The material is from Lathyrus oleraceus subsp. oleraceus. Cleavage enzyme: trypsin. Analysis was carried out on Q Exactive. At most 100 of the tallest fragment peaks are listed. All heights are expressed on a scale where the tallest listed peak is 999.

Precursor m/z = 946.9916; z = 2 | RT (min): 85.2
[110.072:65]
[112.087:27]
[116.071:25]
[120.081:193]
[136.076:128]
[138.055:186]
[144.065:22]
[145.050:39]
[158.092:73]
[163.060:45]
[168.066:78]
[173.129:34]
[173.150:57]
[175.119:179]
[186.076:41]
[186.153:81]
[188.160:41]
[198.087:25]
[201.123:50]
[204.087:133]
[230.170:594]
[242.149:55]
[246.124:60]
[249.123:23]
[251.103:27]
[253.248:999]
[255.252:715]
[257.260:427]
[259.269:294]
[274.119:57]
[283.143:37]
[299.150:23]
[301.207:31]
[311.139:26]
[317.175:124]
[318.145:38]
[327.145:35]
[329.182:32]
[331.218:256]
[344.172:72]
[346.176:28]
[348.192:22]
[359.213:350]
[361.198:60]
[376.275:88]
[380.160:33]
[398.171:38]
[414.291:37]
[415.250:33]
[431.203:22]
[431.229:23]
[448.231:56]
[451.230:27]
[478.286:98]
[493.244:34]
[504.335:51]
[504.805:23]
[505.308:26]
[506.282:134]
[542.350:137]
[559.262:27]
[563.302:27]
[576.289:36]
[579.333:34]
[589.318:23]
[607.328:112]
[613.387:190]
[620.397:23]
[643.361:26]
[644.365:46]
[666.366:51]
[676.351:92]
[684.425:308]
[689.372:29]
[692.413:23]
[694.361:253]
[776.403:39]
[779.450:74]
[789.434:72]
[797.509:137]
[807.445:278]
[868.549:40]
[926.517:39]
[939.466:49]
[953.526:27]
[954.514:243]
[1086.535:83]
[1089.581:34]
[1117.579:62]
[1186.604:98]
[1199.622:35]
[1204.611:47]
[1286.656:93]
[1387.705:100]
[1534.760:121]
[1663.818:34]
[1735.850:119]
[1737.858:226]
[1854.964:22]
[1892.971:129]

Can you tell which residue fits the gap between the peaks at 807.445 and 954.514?
Delta = 147.069; match: phenylalanine (F) (residue mass 147.068).

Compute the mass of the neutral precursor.
Computed: 1891.969 Da. Method: (m/z − 1.00728) × 2.

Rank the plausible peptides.
(+229.16)-EFTSLFYSLQSWR (very high, 99%)

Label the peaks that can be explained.
175.119 is y1, 361.198 is y2, 448.231 is y3, 576.289 is y4, 689.372 is y5, 776.403 is y6, 939.466 is y7, 1086.535 is y8, 1199.622 is y9, 1286.656 is y10, 1387.705 is y11, 1534.760 is y12, 359.213 is b1, 506.282 is b2, 607.328 is b3, 694.361 is b4, 807.445 is b5, 954.514 is b6, 1117.579 is b7, 1204.611 is b8, 158.092 is y1-NH3, 344.172 is y2-NH3, 431.203 is y3-NH3, 559.262 is y4-NH3, 589.318 is b3-H2O, 676.351 is b4-H2O, 789.434 is b5-H2O, 1186.604 is b8-H2O, 331.218 is a1, 478.286 is a2, 579.333 is a3, 666.366 is a4, 779.450 is a5, 926.517 is a6, 1089.581 is a7, 1892.971 is parent, 329.182 is internal SLQ, 348.192 is internal SLF, 380.160 is internal FYS-H2O, 398.171 is internal FYS, 112.087 is R-NH3 immonium, 120.081 is F immonium, 136.076 is Y immonium, 230.170 is tag ion

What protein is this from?
EF-hand domain-containing protein (KIW84_063504, A0A9D4W9P4, Pisum sativum), residues 199 to 211 (other genes whose proteins hold it: 2).

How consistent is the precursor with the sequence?
The m/z should be 946.9908 in theory, so the error is +0.8 ppm.

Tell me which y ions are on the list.
y1, y2, y3, y4, y5, y6, y7, y8, y9, y10, y11 and y12.